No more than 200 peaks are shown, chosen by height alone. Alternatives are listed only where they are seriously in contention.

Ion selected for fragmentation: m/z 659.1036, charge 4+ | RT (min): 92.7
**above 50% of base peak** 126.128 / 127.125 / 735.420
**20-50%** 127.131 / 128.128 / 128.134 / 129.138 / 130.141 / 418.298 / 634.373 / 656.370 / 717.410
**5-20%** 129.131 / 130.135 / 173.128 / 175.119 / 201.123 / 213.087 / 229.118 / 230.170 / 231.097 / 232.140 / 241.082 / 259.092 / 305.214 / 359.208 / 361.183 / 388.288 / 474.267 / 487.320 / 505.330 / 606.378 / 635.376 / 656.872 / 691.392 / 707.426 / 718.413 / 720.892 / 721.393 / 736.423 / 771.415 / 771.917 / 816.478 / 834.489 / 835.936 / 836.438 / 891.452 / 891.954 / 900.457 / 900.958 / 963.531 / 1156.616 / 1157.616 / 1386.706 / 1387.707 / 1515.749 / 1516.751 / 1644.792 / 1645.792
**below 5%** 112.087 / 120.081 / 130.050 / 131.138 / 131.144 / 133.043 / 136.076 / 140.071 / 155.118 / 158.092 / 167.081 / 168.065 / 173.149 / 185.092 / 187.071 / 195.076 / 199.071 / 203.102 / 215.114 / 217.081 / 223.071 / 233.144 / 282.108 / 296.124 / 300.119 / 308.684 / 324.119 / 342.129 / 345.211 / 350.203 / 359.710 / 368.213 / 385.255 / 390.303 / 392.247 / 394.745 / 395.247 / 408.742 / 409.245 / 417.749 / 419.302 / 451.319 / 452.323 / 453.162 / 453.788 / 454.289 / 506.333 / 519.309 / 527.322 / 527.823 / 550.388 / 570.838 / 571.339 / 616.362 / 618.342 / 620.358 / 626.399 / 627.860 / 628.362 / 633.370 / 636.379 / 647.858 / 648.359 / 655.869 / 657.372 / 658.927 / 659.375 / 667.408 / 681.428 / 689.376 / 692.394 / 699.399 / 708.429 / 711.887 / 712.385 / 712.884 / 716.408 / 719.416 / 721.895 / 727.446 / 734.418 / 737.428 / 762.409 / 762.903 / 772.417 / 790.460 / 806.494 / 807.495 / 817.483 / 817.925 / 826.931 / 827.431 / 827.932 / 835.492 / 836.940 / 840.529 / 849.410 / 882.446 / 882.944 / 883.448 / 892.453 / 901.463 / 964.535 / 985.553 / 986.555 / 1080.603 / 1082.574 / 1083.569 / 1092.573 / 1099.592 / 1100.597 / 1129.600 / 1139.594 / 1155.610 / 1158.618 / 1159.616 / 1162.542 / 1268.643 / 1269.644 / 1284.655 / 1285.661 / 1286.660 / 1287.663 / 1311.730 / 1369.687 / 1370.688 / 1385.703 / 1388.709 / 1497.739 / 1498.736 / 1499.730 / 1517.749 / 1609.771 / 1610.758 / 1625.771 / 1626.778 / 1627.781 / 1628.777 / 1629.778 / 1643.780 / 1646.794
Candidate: [TMTpro]-LSETVEETEGNSFK[TMTpro]LEGR (firm)
Molecular formula: C101[13C]14H187N25[15N]4O40
Monoisotopic mass: 2632.3841 Da
Intensity explained: 78%
Cleavages seen: 17 of 17
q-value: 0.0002
From protein: Titin (TTN, Q8WZ42)
Residues: 9182-9199
Order not fixed by the main ion series: none
What each peak is:
mz,ion
112.09,R-17 immonium
120.08,F immonium
126.13,tag reporter
127.13,tag reporter
127.13,tag reporter
128.13,tag reporter
128.13,tag reporter
129.13,tag reporter
129.14,tag reporter
130.14,tag reporter
130.14,tag reporter
131.14,tag reporter
131.14,tag reporter
158.09,y1-17
173.13,int(TV-28)
175.12,y1
187.07,int(EG)
199.07,int(SE-18)
201.12,int(TV)
203.10,int(ET-28)
213.09,int(ET-18)
215.11,y2-17
217.08,int(SE)
229.12,int(VE)
231.10,int(ET)
232.14,y2
233.14,y2 M+1
241.08,int(EE-18)
259.09,int(EE)
305.21,cleaved tag
361.18,y3
390.30,a1
418.30,b1
419.30,b1 M+1
453.79,y5(2+)
454.29,y5(2+) M+1
474.27,y4
487.32,b2-18
505.33,b2
506.33,b2 M+1
527.32,y6(2+)
527.82,y6(2+) M+1
570.84,y7(2+)
571.34,y7(2+) M+1
606.38,a3
616.36,b3-18
627.86,y8(2+)
628.36,y8(2+) M+1
634.37,b3
635.38,b3 M+1
636.38,b3 M+2
647.86,y9-17(2+)
648.36,y9-17(2+) M+1
656.37,y9(2+)
656.87,y9(2+) M+1
657.37,y9(2+) M+2
667.41,int(SFK[TMTpro])
707.43,a4
708.43,a4 M+1
711.89,y10-18(2+)
712.39,y10-18(2+) M+1
712.88,y10-18(2+) M+2
717.41,b4-18
718.41,b4-18 M+1
719.42,b4-18 M+2
720.89,y10(2+)
721.39,y10(2+) M+1
721.90,y10(2+) M+2
735.42,b4
736.42,b4 M+1
737.43,b4 M+2
762.41,y11-18(2+)
762.90,y11-18(2+) M+1
771.42,y11(2+)
771.92,y11(2+) M+1
772.42,y11(2+) M+2
806.49,a5
807.50,a5 M+1
816.48,b5-18
817.48,b5-18 M+1
826.93,y12-18(2+)
827.43,y12-18(2+) M+1
827.93,y12-18(2+) M+2
834.49,b5
835.49,b5 M+1
835.94,y12(2+)
836.44,y12(2+) M+1
836.94,y12(2+) M+2
891.45,y13-18(2+)
891.95,y13-18(2+) M+1
892.45,y13-18(2+) M+2
900.46,y13(2+)
900.96,y13(2+) M+1
901.46,y13(2+) M+2
963.53,b6
964.54,b6 M+1
1092.57,b7
1311.73,y9
Probable co-eluting peptide: [TMTpro]-SPEAC[Carbamidomethyl]C[Carbamidomethyl]ELTLQPLR/3 at m/z 660.01, with y3 385.26, b3 618.34, y5 626.40, b4 689.38, y6 727.45, y7 840.53, b5 849.41, y9 1129.60

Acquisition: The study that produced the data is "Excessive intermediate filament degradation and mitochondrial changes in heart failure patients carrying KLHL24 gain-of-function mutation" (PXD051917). The material is from Homo sapiens. The digesting enzyme was trypsin. Acquired on Orbitrap Exploris 480 with HCD.